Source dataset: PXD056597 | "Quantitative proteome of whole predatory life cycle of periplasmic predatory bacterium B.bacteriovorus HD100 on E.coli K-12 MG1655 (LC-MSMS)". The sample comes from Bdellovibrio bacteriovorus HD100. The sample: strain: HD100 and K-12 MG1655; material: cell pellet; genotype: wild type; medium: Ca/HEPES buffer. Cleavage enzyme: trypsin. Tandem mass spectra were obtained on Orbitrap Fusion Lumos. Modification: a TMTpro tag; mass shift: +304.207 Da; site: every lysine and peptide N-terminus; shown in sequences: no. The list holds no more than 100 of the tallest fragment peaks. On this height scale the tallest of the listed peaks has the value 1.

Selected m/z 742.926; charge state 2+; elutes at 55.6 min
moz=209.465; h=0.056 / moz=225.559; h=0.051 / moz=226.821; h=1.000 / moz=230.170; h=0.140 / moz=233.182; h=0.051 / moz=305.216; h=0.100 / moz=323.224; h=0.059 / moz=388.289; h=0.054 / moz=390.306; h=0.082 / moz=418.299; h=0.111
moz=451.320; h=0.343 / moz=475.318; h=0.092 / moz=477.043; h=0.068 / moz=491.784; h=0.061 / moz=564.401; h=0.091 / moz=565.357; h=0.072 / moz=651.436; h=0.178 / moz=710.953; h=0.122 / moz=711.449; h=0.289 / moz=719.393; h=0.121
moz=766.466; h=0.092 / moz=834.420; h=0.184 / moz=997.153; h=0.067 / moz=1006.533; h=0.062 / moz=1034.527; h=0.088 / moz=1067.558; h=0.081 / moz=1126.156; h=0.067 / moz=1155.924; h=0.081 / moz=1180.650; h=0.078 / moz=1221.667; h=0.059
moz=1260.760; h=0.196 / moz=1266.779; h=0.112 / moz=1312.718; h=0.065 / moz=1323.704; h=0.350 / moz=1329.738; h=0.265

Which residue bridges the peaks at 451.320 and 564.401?
Observed 113.081, residue mass 113.084, matched to leucine or isoleucine (L/I).

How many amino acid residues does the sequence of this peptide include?
Its length is 8 residues.

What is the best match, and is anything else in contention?
LGEDDSIK (prob. 99%)

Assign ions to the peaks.
305.216 intact tag, 390.306 a1, 418.299 b1, 451.320 y1, 475.318 b2, 564.401 y2, 651.436 y3, 719.393 b4, 766.466 y4, 834.420 b5, 1006.533 a7, 1034.527 b7, 1067.558 y7

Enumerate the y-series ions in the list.
y1, y2, y3, y4 and y7.

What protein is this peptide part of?
DUF4476 domain-containing protein (Bd1170, Q6MNR8), residues 165 to 172.

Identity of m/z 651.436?
m/z 651.436 is labelled y3, which refers to the last 3 residues (SIK), charge 1+.